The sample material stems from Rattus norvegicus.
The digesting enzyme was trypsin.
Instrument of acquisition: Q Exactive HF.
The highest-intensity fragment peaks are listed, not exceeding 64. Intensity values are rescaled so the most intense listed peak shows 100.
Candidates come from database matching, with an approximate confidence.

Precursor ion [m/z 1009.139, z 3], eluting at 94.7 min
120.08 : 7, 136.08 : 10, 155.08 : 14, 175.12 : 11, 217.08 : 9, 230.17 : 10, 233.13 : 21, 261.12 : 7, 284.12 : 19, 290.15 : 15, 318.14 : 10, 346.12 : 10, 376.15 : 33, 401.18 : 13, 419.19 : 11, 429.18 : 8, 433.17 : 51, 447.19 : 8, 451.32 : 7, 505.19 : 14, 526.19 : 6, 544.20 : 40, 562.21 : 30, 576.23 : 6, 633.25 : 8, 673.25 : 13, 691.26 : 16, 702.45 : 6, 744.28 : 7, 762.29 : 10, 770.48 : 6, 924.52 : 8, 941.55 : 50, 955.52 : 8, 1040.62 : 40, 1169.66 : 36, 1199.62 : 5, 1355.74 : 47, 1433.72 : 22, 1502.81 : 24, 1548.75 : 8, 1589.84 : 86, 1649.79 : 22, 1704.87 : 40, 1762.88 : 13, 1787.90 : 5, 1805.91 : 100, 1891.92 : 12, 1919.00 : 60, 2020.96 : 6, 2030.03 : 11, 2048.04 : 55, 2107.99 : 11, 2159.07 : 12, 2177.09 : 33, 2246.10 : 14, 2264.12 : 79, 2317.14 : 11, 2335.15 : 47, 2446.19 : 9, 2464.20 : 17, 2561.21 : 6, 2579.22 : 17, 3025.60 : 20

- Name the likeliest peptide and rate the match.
  [Acetyl]-SGPYDEASEEITDSFWEVGNYK[TMTpro]R, 0.99

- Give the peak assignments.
  120.08 = imm. F, 136.08 = imm. Y, 155.08 = internal GP, 175.12 = y1, 217.08 = internal SE, 233.13 = internal PY-CO, 261.12 = internal PY, 284.12 = b3, 318.14 = internal GPY, 346.12 = internal SEE, 376.15 = internal PYD, 419.19 = a4, 429.18 = b4-H2O, 433.17 = internal GPYD, 447.19 = b4, 505.19 = internal PYDE, 544.20 = b5-H2O, 562.21 = b5, 576.23 = internal PYDEA, 673.25 = b6-H2O, 691.26 = b6, 744.28 = b7-H2O, 762.29 = b7, 770.48 = y3, 924.52 = y5-NH3, 941.55 = y5, 1040.62 = y6, 1169.66 = y7, 1355.74 = y8, 1502.81 = y9, 1589.84 = y10, 1704.87 = y11, 1787.90 = y12-H2O, 1805.91 = y12, 1919.00 = y13, 2030.03 = y14-H2O, 2048.04 = y14, 2159.07 = y15-H2O, 2177.09 = y15, 2246.10 = y16-H2O, 2264.12 = y16, 2317.14 = y17-H2O, 2335.15 = y17, 2446.19 = y18-H2O, 2464.20 = y18, 2561.21 = y19-H2O, 2579.22 = y19

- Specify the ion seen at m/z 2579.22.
  For m/z 2579.22, the assignment is y19: the last 19 residues (DEASEEITDSFWEVGNYKR), charge 1+.

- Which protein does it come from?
  Protein kinase C and casein kinase substrate in neurons protein 1 (Pacsin1, Q9Z0W5), residues 2 to 24.